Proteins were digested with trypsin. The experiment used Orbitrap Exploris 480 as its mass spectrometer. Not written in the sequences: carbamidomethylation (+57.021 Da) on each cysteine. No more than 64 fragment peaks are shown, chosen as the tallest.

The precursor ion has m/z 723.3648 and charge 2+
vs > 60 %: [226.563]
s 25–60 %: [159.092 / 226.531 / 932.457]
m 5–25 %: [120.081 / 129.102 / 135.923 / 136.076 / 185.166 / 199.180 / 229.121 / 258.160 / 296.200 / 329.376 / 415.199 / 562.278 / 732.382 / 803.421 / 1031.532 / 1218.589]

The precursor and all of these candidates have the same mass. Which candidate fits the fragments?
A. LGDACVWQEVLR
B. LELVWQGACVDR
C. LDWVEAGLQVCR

C = LDWVEAGLQVCR.

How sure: firm
Annotation:
- 159.09: imm W
- 229.12: b2
- 415.20: b3
- 562.28: y4
- 732.38: y6
- 803.42: y7
- 932.46: y8
- 1031.53: y9